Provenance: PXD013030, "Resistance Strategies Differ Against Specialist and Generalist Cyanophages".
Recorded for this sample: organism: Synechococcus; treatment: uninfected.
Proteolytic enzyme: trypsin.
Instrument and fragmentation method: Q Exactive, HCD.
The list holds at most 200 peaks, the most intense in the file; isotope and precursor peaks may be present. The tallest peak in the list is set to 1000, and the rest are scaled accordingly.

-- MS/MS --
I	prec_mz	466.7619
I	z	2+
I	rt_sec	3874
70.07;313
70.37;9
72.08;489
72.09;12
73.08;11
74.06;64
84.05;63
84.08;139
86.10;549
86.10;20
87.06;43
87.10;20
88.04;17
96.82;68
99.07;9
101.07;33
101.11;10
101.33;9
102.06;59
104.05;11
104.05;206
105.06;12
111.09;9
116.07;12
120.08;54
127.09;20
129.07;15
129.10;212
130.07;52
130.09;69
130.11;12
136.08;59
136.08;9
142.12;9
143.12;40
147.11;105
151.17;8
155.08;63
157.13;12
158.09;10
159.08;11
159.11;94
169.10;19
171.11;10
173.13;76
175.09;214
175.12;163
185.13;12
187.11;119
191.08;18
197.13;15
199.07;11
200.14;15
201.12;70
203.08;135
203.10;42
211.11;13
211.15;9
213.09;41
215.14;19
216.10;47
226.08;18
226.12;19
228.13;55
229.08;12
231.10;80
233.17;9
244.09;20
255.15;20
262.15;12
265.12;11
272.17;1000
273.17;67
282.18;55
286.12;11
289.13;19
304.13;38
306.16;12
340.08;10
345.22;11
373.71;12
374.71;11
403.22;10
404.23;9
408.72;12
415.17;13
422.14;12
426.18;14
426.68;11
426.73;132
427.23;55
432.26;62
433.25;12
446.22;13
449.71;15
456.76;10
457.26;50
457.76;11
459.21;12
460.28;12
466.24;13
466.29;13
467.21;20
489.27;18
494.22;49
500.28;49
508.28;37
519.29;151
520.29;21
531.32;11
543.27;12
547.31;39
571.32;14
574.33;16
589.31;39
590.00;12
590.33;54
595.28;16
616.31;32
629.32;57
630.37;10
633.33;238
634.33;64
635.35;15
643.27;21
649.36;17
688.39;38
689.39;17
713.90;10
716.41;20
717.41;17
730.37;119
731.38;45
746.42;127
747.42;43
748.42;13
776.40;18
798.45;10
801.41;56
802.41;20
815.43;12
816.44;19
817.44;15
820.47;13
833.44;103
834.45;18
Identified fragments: 175.12 y1+ +R, 345.22 y3+ +AV, 432.26 y4+ +S, 519.29 y5+ +S, 633.33 y6+ +N, 746.42 y7+ +L, 373.71 y7++, 833.44 y8+ +S, 187.11 b2+ +VS, 158.09 y1-NH3+, 616.31 y6-NH3+, 815.43 y8-H2O+, 408.72 y8-NH3++, 169.10 b2-H2O+, 282.18 b3-H2O+, 159.11 a2+, 72.08 immonium V, 86.10 immonium L/I, 87.06 immonium N, 73.08 immonium V 13C, 87.10 immonium L/I 13C, 520.29 y5+ 13C, 634.33 y6+ 13C, 747.42 y7+ 13C, 748.42 y7+ 13C2, 834.45 y8+ 13C
Rank 1: VSLNSSAVR [confident, 99%]
Mods: none
Formula: C38H69N13O14
Theoretical neutral mass: 931.5087 Da
Precursor mass error: +0.6 ppm
Intensity explained: 32%
Bond coverage: 7 of 8
Observed mass: 931.509 Da
Order taken from the database: A7-V8
Likely co-fragmented peptide: MATEIDPR (2+, m/z 466.73): 203.08 b2+, 272.17 y2+, 304.13 b3+, 500.28 y4+, 629.32 y5+, 730.37 y6+, 801.41 y7+